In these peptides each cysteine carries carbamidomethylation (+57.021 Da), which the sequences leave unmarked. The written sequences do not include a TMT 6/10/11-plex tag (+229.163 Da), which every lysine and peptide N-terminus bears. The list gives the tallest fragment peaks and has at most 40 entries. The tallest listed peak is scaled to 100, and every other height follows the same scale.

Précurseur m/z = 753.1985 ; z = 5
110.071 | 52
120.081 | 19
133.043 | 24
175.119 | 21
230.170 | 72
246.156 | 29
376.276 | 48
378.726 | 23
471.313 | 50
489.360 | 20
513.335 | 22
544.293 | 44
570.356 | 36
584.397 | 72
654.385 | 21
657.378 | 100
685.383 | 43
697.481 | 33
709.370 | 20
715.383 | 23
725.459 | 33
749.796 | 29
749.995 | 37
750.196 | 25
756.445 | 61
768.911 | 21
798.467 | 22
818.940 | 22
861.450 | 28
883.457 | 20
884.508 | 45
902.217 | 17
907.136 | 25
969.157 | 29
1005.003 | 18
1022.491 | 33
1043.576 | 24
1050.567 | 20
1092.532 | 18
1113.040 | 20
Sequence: LQLLCGEHKSENEEELEKELYQEAR - very high, 99%
PTMs: only the fixed ones
Error: +0.3 ppm
Share of listed intensity explained: 52%
Bonds covered: 12 of 24
Protein: Metaxin-1 (Mtx1, P47802)
Observed mass: 3760.956 Da
Stretches of unproven order: L1-Q2, G6-E7, S10-E11, N12-E13, E15-E23
Assigned peaks:
whole tag: 230.170
b3: 584.397
imm(H): 110.071
b2: 471.313
precursor-NH3^5+ isotope: 749.995
b4: 697.481
y21^3+: 1022.491
y20^3+: 969.157
y2: 246.156
precursor-NH3^5+: 749.796
y17^3+: 861.450
precursor-NH3^5+ 2nd isotope: 750.196
y18^3+: 907.136
b7: 1043.576
imm(C(cam)): 133.043
y11^2+: 818.940
y1: 175.119
y12^2+: 883.457
y16^2+: 1113.040
b14^3+: 709.370
y14^2+: 1005.003

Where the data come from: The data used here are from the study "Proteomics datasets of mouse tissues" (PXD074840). Source organism: Mus musculus. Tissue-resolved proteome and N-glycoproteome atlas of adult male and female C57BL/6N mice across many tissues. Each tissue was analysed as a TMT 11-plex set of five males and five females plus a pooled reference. Conditions of this sample: strain: C57BL/6N; sex: male and female mixed in TMT set. Protein digestion was performed with trypsin. Run on Orbitrap Exploris 240, fragmented with HCD.